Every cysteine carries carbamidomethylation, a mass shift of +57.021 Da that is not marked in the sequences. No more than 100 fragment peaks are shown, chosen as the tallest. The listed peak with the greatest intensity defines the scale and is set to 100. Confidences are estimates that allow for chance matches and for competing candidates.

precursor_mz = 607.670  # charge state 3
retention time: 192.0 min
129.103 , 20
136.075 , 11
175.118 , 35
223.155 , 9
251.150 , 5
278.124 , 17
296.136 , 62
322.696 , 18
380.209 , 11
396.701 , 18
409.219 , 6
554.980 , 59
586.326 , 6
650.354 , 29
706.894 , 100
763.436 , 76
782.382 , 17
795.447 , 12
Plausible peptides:
1. SAHLLQALLDDAELRR (prob. 90%)
Modified residues: none | Calculated mass: 1819.9904 Da | Share of listed intensity explained: 85% | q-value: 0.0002 | Protein match: Protein ClpV1 (clpV, Q88IA4) | Protein positions: 124-139 | Order not fixed by the main ion series: S1-A2, L5-Q6, A7-D10, A12-R15
Assignments:
ion	m/z
y(1)	175.12
y(5)^2	322.70
y(6)^2	380.21
y(10)^2	586.33
y(12)^2	706.89
y(13)^2	763.44
y(14)^3	554.98
b(3)	296.14
b(4)	409.22
b(6)	650.35
b(3)-H2O	278.12
internal HL-CO	223.16
internal HL	251.15

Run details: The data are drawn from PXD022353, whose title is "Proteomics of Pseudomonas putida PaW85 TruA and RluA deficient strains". Sample species: Pseudomonas putida KT2440. Conditions of this sample: strain: PaW85 (KT2440 isogenic); material: whole cells; genotype: wild type; medium: M9 glucose + casamino acids; time: mid-log phase. Protein digestion was performed with trypsin. Measurements were performed with LTQ Orbitrap XL as the instrument.